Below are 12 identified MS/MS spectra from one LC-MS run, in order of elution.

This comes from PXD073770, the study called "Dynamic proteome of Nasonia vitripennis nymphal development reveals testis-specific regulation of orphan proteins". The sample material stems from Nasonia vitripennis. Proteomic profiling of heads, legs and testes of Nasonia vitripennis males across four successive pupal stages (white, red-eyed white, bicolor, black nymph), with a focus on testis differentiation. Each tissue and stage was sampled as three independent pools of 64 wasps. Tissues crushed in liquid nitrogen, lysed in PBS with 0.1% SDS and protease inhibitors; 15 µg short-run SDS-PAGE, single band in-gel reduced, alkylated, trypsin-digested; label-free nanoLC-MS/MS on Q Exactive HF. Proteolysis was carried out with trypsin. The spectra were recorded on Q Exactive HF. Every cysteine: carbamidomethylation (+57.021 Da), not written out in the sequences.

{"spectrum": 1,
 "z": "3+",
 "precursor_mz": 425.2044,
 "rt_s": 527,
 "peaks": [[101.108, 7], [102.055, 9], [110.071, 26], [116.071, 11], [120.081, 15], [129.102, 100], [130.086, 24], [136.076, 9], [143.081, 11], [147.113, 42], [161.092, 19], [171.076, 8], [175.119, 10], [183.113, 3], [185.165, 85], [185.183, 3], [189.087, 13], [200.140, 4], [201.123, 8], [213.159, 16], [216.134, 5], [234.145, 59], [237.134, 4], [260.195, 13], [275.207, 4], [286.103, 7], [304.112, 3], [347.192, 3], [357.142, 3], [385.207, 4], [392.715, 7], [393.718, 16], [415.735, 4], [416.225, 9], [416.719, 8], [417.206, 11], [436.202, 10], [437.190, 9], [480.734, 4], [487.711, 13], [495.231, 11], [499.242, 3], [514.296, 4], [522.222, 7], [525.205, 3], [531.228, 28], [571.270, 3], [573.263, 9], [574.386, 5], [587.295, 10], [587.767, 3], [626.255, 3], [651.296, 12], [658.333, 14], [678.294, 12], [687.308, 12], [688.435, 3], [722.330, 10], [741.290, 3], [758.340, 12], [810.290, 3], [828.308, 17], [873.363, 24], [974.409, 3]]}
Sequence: VISTDANHSDSK, probability 0.99
Molecular formula: C51H84N16O22 | Protein's organism: Nasonia vitripennis
Identified fragments:
ion	m/z
imm(K)	101.11
imm(H)	110.07
y1-18	129.10
y1-17	130.09
y1	147.11
ST-28 internal	161.09
ST-18 internal	171.08
IS-18 internal	183.11
a2	185.17
ST internal	189.09
IS internal	201.12
b2	213.16
y2-18	216.13
y2	234.15
STD-18 internal	286.10
STD internal	304.11
y4	436.20
y8^2	437.19
y9^2	487.71
y10-18^2	522.22
y10^2	531.23
y5	573.26
b6	587.30
y11^2	587.77
y6	687.31
y7	758.34
y8	873.36
y9	974.41

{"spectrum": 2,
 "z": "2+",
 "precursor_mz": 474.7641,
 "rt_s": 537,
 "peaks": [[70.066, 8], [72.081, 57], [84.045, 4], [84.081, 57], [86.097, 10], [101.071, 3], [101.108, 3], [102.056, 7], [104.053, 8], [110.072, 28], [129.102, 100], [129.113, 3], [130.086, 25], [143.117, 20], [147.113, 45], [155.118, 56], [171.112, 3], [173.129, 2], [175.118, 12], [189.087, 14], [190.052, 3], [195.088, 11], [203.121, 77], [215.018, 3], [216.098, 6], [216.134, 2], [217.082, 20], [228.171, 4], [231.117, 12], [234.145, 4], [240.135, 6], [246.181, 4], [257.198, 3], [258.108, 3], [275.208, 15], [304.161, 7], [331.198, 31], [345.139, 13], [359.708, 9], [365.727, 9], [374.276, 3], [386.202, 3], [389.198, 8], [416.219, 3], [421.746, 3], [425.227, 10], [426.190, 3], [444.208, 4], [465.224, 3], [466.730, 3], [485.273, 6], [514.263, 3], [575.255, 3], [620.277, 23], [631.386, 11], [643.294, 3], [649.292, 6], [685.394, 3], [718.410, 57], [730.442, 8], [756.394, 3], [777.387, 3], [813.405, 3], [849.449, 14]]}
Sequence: VMSQEVKK, probability 0.99
Molecular formula: C40H73N11O13S
Identified fragments:
ion	m/z
imm(V)	72.08
imm(E-18)	84.05
imm(K-17)	84.08
imm(Q)	101.07
imm(K)	101.11
imm(E)	102.06
imm(M)	104.05
y1-18	129.10
y1-17	130.09
y1	147.11
a2	203.12
b2	231.12
y2-18	257.20
y2	275.21
SQE internal	345.14
y6^2	359.71
y3	374.28
y7-18^2	416.22
y7^2	425.23
SQEV internal	444.21
QEVK internal	485.27
b5	575.26
y6	718.41
y7	849.45
Looks chimeric with: HGPNVDPSK, 2+, precursor 475.74. Ions: b2 195.09, y2 234.15, y3 331.20, b6 620.28, y7 756.39, y8 813.41

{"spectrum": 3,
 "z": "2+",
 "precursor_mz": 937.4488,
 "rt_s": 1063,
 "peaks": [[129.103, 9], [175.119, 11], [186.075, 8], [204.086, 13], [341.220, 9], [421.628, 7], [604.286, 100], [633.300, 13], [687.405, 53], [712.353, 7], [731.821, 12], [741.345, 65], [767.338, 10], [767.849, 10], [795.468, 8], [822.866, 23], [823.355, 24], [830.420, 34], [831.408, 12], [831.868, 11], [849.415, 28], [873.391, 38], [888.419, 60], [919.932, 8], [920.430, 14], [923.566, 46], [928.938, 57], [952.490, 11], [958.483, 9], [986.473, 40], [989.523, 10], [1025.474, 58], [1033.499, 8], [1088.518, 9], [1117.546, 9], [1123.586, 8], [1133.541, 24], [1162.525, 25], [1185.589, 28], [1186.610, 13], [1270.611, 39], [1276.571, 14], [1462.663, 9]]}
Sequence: VLQAGENHHFHPTCAR, probability 0.99
Molecular formula: C80H120N28O23S
Identified fragments:
ion	m/z
y1	175.12
b3	341.22
y5	604.29
b7	712.35
y12^2	731.82
y6	741.35
y13^2	767.34
y14-17^2	822.87
b8-18	831.41
b8	849.42
y7	888.42
prec-17^2	928.94
a9	958.48
b9	986.47
y8	1025.47
b10	1133.54
y9	1162.53
b11	1270.61
y10	1276.57
y12	1462.66

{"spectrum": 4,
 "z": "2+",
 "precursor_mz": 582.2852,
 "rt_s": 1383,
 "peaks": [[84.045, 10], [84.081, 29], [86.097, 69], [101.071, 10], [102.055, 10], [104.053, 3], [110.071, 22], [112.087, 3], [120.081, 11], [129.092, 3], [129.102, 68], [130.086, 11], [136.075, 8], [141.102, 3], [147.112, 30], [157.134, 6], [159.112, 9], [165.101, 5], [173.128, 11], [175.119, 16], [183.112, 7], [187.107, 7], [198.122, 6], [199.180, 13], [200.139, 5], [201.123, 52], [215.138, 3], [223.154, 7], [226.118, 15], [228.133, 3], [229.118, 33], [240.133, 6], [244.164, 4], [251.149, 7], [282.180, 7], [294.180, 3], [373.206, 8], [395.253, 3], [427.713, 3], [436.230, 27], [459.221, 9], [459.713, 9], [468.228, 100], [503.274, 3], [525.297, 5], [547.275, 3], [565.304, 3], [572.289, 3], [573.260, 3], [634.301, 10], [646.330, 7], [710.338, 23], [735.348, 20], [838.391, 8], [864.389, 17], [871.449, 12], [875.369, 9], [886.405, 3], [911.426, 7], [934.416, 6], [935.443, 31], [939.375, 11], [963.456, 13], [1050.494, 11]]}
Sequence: VEPQSDLTM(ox)K, probability 0.90
Molecular formula: C48H82N12O19S
Identified fragments:
ion	m/z
imm(E-18)	84.05
imm(K-17)	84.08
imm(L/I)	86.10
imm(Q)	101.07
imm(E)	102.06
imm(M)	104.05
y1-18	129.10
y1-17	130.09
y1	147.11
PQ-28 internal	198.12
a2	201.12
LT internal	215.14
PQ internal	226.12
b2	229.12
y8-64^2	436.23
y8-18^2	459.22
y8-17^2	459.71
y8^2	468.23
y6	710.34
y7	838.39
y8-64	871.45
y8	935.44

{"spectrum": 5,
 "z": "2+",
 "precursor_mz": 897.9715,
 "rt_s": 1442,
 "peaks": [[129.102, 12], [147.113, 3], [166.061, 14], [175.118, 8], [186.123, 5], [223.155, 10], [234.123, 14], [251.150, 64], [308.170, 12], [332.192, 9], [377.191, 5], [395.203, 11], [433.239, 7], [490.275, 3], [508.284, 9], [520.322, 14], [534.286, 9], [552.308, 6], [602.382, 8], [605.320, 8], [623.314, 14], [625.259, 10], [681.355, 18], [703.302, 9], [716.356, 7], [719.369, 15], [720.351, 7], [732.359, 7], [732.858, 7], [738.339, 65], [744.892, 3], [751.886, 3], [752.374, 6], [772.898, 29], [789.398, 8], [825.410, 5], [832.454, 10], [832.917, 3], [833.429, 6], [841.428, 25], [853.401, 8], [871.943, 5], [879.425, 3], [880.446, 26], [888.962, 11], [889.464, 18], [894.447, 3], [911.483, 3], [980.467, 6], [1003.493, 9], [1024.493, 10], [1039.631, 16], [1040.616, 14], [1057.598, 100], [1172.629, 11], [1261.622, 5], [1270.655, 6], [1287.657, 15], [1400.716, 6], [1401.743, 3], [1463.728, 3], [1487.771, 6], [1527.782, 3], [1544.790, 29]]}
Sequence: LHGSIDDPKINATTGQK, probability 0.99
Molecular formula: C76H127N23O27 | Protein's organism: Nasonia vitripennis
Identified fragments:
ion	m/z
y1-18	129.10
y1	147.11
a2	223.16
b2	251.15
b3	308.17
y3	332.19
b4-18	377.19
b4	395.20
y4	433.24
b5-18	490.28
b5	508.28
y5	534.29
y6	605.32
b6	623.31
y7	719.37
b7	738.34
b15-18^2	751.89
b15-17^2	752.37
y15^2	772.90
y8	832.45
y16-17^2	832.92
y16^2	841.43
prec-18^2	888.96
prec-17^2	889.46
y10	1057.60
y11	1172.63
y12	1287.66
b14	1463.73
y14	1487.77
y15	1544.79

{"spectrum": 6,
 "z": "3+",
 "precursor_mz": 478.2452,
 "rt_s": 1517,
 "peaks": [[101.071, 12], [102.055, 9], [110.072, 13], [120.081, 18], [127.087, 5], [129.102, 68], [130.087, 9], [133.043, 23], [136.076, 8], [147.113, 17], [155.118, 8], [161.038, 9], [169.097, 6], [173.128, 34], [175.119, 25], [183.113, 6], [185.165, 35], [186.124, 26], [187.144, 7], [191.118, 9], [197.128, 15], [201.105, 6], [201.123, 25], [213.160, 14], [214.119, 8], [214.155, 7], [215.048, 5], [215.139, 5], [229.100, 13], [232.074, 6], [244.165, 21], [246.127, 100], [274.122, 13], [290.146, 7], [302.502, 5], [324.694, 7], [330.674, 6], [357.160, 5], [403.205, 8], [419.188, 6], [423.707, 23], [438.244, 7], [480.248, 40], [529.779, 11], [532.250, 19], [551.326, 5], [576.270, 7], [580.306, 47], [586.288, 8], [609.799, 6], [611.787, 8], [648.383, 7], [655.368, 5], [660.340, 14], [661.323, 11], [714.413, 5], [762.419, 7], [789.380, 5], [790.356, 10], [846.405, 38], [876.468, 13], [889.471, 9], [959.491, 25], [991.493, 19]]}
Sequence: CITVIGEKENNR, probability 0.99
Molecular formula: C58H101N19O21S
Identified fragments:
ion	m/z
imm(E)	102.06
a1	133.04
TV-28 internal	173.13
y1	175.12
TV-18 internal	183.11
VI-28 internal	185.17
IT-28 internal	187.14
IT-18 internal	197.13
TV internal	201.12
VI internal	213.16
IT internal	215.14
a2	246.13
b2	274.12
y5^2	330.67
b3-18	357.16
y3	403.21
y7^2	423.71
y8^2	480.25
y9^2	529.78
y4	532.25
y10^2	580.31
y5	660.34
y6	789.38
y7	846.41
y8	959.49

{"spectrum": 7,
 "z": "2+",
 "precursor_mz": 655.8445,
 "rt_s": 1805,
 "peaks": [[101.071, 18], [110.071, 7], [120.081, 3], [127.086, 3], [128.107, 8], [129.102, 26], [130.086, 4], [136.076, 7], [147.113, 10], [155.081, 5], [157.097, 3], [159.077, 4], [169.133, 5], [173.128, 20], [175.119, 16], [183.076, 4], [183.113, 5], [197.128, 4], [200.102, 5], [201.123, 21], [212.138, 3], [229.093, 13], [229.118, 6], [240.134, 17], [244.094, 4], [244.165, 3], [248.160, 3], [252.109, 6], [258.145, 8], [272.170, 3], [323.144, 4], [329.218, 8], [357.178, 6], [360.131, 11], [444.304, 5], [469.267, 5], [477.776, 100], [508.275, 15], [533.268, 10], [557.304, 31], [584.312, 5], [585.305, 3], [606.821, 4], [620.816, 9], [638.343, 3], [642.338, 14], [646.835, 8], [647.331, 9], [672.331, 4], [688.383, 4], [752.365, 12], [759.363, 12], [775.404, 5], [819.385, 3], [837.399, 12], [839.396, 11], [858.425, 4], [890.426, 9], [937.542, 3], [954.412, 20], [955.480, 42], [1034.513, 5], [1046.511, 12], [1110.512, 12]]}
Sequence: GPSDPALNDIRR, probability 0.90
Molecular formula: C54H91N19O19 | Protein's organism: Nasonia vitripennis
Identified fragments:
ion	m/z
a2	127.09
b2	155.08
y1	175.12
y3	444.30
y8-17^2	469.27
y8^2	477.78
prec-18^2	646.84
prec-17^2	647.33
b8	752.37
Looks chimeric with: LDQPVSDPTSPR, 2+, precursor 656.33. Ions: b2 229.12, y2 272.17, b3 357.18, y5 557.30, y6 672.33, y7 759.36, y8 858.43, y9 955.48

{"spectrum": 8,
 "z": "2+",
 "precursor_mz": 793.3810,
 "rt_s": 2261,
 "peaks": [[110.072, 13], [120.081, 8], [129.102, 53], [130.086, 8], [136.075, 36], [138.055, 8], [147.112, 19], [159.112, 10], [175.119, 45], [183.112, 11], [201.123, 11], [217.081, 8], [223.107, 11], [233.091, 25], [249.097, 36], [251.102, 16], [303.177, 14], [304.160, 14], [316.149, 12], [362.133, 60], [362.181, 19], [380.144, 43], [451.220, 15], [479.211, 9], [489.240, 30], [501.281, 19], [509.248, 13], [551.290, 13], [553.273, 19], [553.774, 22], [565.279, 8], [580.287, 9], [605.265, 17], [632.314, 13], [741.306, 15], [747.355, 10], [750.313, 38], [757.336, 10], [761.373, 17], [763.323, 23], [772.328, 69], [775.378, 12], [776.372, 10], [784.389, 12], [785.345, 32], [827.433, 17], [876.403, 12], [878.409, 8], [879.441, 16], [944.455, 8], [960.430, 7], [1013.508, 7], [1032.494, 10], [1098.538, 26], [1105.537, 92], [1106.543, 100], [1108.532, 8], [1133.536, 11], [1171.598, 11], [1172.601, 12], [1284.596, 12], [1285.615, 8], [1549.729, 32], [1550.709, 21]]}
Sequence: (pyro)-QHIFAQHVANYM(ox)K, probability 0.90
Molecular formula: C72H104N20O19S | Protein's organism: Nasonia vitripennis
Identified fragments:
ion	m/z
imm(H)	110.07
imm(F)	120.08
y1-18	129.10
y1-17	130.09
imm(Y)	136.08
y1	147.11
b2	249.10
b3	362.18
b4	509.25
b10^2	565.28
b5	580.29
y7	878.41
y9-64	1013.51

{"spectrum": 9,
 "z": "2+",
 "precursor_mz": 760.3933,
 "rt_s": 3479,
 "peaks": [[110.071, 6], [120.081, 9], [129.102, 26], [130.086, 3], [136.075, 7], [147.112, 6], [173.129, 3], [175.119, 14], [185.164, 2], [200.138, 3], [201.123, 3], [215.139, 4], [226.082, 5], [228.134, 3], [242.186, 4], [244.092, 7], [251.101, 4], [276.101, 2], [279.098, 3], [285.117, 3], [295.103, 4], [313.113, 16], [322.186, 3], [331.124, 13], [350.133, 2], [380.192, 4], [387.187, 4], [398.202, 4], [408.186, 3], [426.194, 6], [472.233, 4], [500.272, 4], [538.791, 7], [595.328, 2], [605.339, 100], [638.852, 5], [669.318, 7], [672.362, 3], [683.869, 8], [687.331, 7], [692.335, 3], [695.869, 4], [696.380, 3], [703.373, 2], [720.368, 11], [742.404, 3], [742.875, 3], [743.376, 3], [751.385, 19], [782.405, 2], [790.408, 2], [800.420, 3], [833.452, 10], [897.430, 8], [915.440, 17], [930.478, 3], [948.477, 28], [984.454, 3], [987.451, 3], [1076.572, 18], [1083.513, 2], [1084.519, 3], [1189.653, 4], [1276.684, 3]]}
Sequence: ENSLKDIDPSVFR, probability 0.99
Molecular formula: C66H106N18O23
Identified fragments:
ion	m/z
imm(F)	120.08
SL-28 internal	173.13
y1	175.12
SL internal	201.12
b2-18	226.08
LK internal	242.19
b2	244.09
b3-18	313.11
y2	322.19
b3	331.12
b4-18	426.19
y9^2	538.79
y10^2	595.33
y5	605.34
y11^2	638.85
b6-18	669.32
b6	687.33
y12^2	695.87
y6	720.37
prec-18^2	751.39
b7-18	782.41
b7	800.42
y7	833.45
b8-18	897.43
b8	915.44
y8-18	930.48
y8	948.48
y9	1076.57
y10	1189.65
y11	1276.68

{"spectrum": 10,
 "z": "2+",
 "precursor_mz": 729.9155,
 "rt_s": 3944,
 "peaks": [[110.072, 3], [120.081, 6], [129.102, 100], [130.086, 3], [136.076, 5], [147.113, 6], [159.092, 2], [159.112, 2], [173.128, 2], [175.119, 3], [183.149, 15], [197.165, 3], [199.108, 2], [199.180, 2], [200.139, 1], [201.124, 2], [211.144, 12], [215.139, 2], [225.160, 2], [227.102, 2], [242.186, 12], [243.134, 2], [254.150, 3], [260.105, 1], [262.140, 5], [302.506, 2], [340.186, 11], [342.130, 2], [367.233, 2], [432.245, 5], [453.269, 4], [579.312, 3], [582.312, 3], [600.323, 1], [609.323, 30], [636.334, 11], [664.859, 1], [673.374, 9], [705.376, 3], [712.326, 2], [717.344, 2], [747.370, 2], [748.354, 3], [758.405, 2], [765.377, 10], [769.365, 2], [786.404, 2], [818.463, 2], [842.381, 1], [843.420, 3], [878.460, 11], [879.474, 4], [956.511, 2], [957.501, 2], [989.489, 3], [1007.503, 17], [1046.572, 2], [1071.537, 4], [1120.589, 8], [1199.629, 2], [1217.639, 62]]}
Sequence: IKPLEIEGFGIDK, probability 0.99
Molecular formula: C68H111N15O20
Identified fragments:
ion	m/z
imm(F)	120.08
y1-18	129.10
y1-17	130.09
y1	147.11
PL-28 internal	183.15
PL internal	211.14
LE-28 internal	215.14
b2-17	225.16
b2	242.19
LE internal	243.13
y2	262.14
PLE internal	340.19
y4	432.25
PLEI internal	453.27
y5	579.31
PLEIE internal	582.31
y11-18^2	600.32
y11^2	609.32
y6	636.33
y12-17^2	664.86
y12^2	673.37
y7-18	747.37
y7-17	748.35
y7	765.38
y8	878.46
y9-18	989.49
y9	1007.50
y10	1120.59
y11-18	1199.63
y11	1217.64

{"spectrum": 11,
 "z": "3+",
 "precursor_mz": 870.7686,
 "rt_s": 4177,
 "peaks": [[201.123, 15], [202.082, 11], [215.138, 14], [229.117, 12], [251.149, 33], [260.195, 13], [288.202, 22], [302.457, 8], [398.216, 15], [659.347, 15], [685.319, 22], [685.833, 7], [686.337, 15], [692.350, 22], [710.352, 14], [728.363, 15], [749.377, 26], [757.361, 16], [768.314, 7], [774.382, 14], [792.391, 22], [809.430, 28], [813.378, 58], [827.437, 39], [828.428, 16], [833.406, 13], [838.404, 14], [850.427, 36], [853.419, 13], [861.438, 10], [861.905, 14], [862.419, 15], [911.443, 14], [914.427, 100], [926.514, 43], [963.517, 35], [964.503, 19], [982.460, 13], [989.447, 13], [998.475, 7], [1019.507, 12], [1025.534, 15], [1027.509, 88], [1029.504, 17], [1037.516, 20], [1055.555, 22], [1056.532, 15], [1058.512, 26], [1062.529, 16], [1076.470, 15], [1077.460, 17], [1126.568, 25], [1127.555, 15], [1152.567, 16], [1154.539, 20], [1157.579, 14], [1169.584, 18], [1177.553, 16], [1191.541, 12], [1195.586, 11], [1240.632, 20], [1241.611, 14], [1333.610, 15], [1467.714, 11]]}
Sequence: IHFQTTVVENNSNVITGAYM(ox)DLK, probability 0.99
Molecular formula: C114H180N30O38S | Protein's organism: Nasonia vitripennis
Identified fragments:
ion	m/z
TV internal	201.12
NS internal	202.08
IT internal	215.14
VE internal	229.12
b2	251.15
y2	260.20
b3	398.22
y5	685.32
b12^2	685.83
b6-18	710.35
b6	728.36
y7-64	749.38
b14^2	792.39
b7-18	809.43
y7	813.38
b7	827.44
y8-64	850.43
y8	914.43
b8	926.51
y9-64	963.52
y9	1027.51
b9	1055.56
y10	1126.57
b10-17	1152.57
b10	1169.58
y11	1240.63

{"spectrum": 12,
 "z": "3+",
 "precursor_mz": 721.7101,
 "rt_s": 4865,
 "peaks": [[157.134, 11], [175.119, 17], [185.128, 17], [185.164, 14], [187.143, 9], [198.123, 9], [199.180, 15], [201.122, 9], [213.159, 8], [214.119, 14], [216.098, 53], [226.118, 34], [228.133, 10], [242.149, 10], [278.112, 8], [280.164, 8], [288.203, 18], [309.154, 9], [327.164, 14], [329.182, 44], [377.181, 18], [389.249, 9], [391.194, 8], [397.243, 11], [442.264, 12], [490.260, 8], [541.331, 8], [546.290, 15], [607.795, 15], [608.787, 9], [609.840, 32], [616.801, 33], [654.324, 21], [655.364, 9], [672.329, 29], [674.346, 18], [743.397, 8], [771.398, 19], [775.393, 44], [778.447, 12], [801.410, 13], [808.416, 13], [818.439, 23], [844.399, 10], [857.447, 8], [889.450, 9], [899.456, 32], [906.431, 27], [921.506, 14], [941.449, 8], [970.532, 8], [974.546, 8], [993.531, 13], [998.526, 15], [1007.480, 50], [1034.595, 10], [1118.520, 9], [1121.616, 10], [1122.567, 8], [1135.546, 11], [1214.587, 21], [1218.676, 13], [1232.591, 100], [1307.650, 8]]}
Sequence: TNLIVNYLPQTMTQEEIR, probability 0.99
Molecular formula: C94H155N25O31S
Identified fragments:
ion	m/z
y1	175.12
IV-28 internal	185.16
PQ-28 internal	198.12
IV internal	213.16
VN internal	214.12
b2	216.10
PQ internal	226.12
NL internal	228.13
NY internal	278.11
y2	288.20
PQT-18 internal	309.15
PQT internal	327.16
b3	329.18
VNY internal	377.18
b4	442.26
b5	541.33
y4	546.29
y10-18^2	607.80
y10^2	616.80
y5	674.35
y6	775.39
b7-17	801.41
b7	818.44
y7	906.43
y8	1007.48
y9-17	1118.52
y9	1135.55
y10-18	1214.59
y10	1232.59